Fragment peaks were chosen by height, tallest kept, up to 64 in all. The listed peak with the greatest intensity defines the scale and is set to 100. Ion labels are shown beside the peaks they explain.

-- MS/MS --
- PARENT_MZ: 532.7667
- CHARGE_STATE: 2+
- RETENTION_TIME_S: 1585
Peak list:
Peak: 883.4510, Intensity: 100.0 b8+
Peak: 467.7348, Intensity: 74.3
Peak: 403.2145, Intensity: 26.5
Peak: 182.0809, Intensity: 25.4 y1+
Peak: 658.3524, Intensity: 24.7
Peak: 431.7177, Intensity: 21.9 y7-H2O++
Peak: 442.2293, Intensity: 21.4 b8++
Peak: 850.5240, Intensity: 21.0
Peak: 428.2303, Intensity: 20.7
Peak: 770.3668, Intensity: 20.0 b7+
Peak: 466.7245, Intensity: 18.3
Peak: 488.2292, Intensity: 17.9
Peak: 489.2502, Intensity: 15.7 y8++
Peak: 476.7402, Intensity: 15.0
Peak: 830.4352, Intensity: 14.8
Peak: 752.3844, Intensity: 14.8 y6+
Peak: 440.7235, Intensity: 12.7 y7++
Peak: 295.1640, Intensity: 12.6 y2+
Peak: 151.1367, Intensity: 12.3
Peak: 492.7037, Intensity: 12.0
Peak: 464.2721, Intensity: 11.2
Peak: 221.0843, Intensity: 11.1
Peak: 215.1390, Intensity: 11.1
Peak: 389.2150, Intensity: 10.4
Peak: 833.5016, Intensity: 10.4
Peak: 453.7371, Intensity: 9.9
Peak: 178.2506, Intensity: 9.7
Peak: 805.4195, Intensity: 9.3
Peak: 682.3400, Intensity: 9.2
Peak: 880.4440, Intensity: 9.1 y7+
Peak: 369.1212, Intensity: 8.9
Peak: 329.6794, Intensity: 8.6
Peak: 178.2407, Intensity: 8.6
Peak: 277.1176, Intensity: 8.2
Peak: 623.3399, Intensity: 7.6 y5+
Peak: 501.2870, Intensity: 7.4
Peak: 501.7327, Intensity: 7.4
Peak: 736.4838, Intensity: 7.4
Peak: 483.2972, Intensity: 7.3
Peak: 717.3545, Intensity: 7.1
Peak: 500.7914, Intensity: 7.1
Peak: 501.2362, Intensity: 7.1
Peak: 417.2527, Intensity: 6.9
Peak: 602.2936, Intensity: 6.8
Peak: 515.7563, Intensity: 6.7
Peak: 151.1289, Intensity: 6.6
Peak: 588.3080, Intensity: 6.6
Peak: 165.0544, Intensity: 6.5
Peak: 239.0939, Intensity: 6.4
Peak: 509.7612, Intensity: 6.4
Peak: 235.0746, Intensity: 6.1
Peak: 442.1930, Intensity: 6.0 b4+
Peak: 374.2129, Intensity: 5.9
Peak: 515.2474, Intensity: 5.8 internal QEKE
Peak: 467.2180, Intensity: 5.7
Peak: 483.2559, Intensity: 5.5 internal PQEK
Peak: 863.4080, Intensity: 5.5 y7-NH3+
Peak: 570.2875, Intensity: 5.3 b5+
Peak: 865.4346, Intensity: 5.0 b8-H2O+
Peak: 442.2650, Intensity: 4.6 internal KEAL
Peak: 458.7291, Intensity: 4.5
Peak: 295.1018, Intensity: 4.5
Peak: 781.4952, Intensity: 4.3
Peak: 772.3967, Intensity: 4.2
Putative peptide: SPQEKEALY
Confidence: 99%
PTMs: none | Molecular formula: C47H73N11O17 | Precursor error: +0.2 ppm | Share of listed intensity explained: 36% | Cleavages seen: 7 of 8 | Protein match: ADP-ribosylation factor-binding protein GGA2 (GGA2, Q9UJY4) | Protein positions: 73-81 | Taxon: Homo sapiens | Measured neutral mass: 1063.519 Da | Order not fixed by the main ion series: E6-A7

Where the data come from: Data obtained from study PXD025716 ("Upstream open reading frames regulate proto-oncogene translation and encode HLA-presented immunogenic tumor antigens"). Source organism: Homo sapiens. Experimental condition: material: CD34-enriched hematopoietic progenitor cells from mobilized blood; clinical group: benign (no hematological malignancy); extract: HLA class I peptides (W6/32 immunoaffinity); method: nano-LC-MS/MS, Orbitrap Fusion Lumos, CID, positive. The samples were not digested with a protease. Fragmentation type: CID.